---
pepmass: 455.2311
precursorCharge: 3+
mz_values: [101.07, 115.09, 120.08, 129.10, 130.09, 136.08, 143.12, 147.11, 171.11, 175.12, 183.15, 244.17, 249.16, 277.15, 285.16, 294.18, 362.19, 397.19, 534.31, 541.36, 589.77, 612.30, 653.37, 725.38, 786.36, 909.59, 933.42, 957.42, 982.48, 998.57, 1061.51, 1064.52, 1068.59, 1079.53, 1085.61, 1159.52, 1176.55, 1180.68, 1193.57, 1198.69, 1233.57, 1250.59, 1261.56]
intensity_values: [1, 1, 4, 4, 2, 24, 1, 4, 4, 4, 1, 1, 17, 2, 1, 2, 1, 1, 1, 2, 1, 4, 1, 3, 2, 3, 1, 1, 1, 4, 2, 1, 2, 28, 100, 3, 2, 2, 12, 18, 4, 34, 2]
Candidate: LGNPTDRNVCFK
Confidence in the match: 99%
Next best: n/a
Monoisotopic mass: 1362.6714 Da
Intensity explained: 35%
Neutral mass: 1362.671 Da
Order not shown by the fragments: T5-V9
Assignments: 120.08: F immonium, 129.10: y1-H2O, 130.09: y1-NH3, 143.12: a2, 147.11: y1, 171.11: b2, 277.15: y2-NH3, 285.16: b3, 294.18: y2, 397.19: y3, 982.48: y8, 1061.51: y9-H2O, 1079.53: y9, 1176.55: y10-NH3, 1193.57: y10, 1233.57: y11-NH3, 1250.59: y11

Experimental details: Organism: Homo sapiens. The sample: strain: HCT116; material: cells; treatment: DSP crosslinking; extract: immunoprecipitation, on-bead tryptic digest. Enzyme used for proteolysis: trypsin. Spectra were acquired on Q Exactive Plus. Multiply charged fragments may be listed at their singly charged m/z, since the data were charge-deconvoluted.